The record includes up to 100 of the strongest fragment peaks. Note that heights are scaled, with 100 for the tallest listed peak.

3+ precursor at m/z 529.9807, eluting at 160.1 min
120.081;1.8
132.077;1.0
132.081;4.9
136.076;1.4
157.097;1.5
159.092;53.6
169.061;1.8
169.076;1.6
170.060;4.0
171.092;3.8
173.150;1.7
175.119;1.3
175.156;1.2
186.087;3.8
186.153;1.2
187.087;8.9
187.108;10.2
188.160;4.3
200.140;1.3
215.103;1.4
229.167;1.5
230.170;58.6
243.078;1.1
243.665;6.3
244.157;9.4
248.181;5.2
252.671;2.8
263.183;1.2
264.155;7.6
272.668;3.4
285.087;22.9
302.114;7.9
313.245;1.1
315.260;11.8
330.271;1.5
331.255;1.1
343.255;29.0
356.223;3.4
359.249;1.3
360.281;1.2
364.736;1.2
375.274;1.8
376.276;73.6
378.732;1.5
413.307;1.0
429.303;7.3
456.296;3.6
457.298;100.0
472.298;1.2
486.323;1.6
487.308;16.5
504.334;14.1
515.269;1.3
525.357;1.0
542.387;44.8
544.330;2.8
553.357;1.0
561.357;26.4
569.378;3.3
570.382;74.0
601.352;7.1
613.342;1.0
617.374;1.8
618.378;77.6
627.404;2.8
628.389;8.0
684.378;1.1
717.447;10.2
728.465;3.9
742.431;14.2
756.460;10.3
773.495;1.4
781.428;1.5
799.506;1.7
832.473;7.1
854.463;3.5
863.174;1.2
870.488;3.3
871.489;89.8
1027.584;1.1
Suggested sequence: (tmt)-LNIWDVGGQK(tmt) (prob. 99%)
PTMs: a TMT 6/10/11-plex tag on the N-terminus and a TMT 6/10/11-plex tag on K10
Molecular formula: C67[13C]8H120N16[15N]2O19
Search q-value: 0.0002
Protein: ADP-ribosylation factor-like protein 2 (ARL2, P36404)
Protein positions: 62-71
Taxon: Homo sapiens
Measured neutral mass: 1586.920 Da
Residues the ladder does not order: none
What each peak is:
157.097,int VG
159.092,imm W
186.087,int GQ
187.108,int DV-CO
215.103,int DV
230.170,intact tag
244.157,y2-NH3^2+
252.671,y2^2+
272.668,y3-NH3^2+
302.114,int WD
315.260,a1
343.255,b1
359.249,y1-NH3
376.276,y1
429.303,a2
457.298,b2
486.323,y2-H2O
487.308,y2-NH3
504.334,y2
542.387,a3
544.330,y3-NH3
553.357,b3-NH3
561.357,y3
570.382,b3
601.352,y4-NH3
618.378,y4
717.447,y5
728.465,a4
756.460,b4
832.473,y6
854.463,b5-NH3
871.489,b5
1027.584,b7

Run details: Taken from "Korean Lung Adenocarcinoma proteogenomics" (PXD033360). Source species: Homo sapiens. Recorded for this sample: material: lung tissue; clinical group: never-smoker lung adenocarcinoma without EGFR or ALK alteration; extract: tryptic peptides, high-pH reversed-phase fraction, global proteome; fraction: 21. Proteolysis: trypsin. Note that the data were acquired on Q Exactive with HCD fragmentation.